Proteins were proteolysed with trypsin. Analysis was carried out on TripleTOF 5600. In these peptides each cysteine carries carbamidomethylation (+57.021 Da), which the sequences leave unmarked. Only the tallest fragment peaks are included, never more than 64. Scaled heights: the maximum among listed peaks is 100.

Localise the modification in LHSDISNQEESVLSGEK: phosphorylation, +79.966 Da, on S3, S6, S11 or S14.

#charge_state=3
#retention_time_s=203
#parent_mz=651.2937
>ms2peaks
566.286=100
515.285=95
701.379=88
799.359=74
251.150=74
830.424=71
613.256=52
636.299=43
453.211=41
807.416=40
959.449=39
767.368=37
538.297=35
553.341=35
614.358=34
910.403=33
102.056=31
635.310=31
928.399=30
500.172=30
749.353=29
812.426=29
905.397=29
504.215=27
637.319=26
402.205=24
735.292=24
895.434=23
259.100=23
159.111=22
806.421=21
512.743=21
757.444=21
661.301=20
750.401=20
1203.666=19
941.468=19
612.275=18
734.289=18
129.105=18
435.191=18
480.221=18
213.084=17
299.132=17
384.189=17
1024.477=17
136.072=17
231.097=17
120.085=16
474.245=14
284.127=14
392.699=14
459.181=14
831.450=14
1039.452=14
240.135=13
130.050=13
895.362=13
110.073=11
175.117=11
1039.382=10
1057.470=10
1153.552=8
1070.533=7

Fits S14, not S11: y4 at 500.172 and y5 at 613.256. Evidence: y5 at 613.256, b7 at 767.368 and y7 at 799.359. Fits S14. Does not fit S6. Modification at S14 explains b5 at 566.286, y5 at 613.256 and y7 at 799.359; modification at S3 does not. The modified residue is S14: LHSDISNQEESVLS[Phospho]GEK.

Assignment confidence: 99%
Interpreted peaks: 102.056 -> Imm-E, 110.073 -> Imm-H, 251.150 -> b2, 384.189 -> b7++, 402.205 -> y4-H3PO4, 435.191 -> b4-H2O, 453.211 -> b4, 459.181 -> int(SNQE), 500.172 -> y4, 504.215 -> b9-NH3++, 512.743 -> b9++, 515.285 -> y5-H3PO4, 538.297 -> a5, 566.286 -> b5, 613.256 -> y5, 614.358 -> y6-H3PO4, 635.310 -> b6-H2O, 661.301 -> b12-H2O++, 701.379 -> y7-H3PO4, 749.353 -> b7-H2O, 767.368 -> b7, 799.359 -> y7, 830.424 -> y8-H3PO4, 895.434 -> b8, 910.403 -> y8-H2O, 928.399 -> y8, 959.449 -> y9-H3PO4, 1024.477 -> b9, 1039.452 -> y9-H2O